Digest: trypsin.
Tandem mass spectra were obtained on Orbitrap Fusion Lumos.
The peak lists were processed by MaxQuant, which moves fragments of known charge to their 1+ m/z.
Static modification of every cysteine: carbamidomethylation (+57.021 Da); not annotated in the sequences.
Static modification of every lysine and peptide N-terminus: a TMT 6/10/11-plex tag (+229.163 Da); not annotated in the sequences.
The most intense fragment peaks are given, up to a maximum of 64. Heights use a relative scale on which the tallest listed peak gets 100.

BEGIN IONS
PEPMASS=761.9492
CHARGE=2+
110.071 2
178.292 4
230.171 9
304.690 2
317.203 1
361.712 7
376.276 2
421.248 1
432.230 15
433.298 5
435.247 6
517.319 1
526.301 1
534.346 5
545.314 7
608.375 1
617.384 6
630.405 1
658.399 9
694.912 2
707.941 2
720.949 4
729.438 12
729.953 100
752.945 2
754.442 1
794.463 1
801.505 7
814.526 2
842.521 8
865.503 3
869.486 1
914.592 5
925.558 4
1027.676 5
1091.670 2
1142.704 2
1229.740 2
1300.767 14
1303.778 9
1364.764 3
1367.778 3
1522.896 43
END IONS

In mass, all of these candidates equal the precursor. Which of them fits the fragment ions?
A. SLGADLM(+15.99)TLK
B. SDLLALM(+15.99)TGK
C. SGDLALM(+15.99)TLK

Best fit: B
Matched b and y ion counts: 2 for A, 12 for B and 2 for C.

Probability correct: 0.99
What each peak is: 230.171 intact tag, 317.203 b1, 376.276 y1, 432.230 b2, 433.298 y2, 517.319 a3, 534.346 y3, 545.314 b3, 617.384 y4-CH4SO, 630.405 a4, 658.399 b4, 729.438 b5, 729.953 prec-CH4SO++, 752.945 prec-H2O++, 794.463 y5, 801.505 y6-CH4SO, 814.526 a6, 842.521 b6, 865.503 y6, 914.592 y7-CH4SO, 925.558 b7-CH4SO, 1027.676 y8-CH4SO, 1091.670 y8, 1142.704 y9-CH4SO, 1522.896 prec